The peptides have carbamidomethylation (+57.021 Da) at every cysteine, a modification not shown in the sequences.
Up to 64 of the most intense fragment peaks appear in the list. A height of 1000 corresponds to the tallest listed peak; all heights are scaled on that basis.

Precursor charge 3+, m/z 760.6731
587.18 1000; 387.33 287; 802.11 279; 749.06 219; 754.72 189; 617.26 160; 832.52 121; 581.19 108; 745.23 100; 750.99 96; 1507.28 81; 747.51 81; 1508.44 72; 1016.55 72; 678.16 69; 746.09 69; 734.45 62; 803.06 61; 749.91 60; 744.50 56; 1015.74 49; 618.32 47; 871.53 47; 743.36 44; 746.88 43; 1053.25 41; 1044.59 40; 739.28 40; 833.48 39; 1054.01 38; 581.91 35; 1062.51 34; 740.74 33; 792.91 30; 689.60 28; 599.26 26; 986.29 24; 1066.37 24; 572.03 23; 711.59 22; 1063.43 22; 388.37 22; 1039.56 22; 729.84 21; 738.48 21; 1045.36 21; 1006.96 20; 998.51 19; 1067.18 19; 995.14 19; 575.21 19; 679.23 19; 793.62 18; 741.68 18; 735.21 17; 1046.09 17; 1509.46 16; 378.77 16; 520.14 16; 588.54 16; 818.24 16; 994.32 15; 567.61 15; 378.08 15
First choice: MTSSDRPGAGGSSGGSDRPGGSGSR
Chance of being right: 0.90
Elemental formula: C85H142N34O38S
Calculated mass: 2278.9945 Da
Precursor mass error: +1.3 ppm
Share of listed intensity explained: 52%
Bonds covered: 3 of 24
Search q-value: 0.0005
Precursor neutral mass: 2278.997 Da
Order not fixed by the main ion series: M1-R6, P7-D17, P19-R25
Ions assigned:
mz,ion
387.33,y8^2
587.18,y20^3 or b13-H2O^2
599.26,y7-H2O
617.26,y7
618.32,y7+i
678.16,b6
679.23,b6+i
745.23,b17-H2O^2
792.91,y19-H2O^2
802.11,y19^2
832.52,b18^2
1507.28,b17
1508.44,b17+i

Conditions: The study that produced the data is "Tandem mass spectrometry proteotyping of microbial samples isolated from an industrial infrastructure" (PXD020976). Enzymatic digestion was performed using trypsin. The experiment used LTQ Orbitrap as its mass spectrometer. Expect fragment mass errors of up to 0.5 m/z.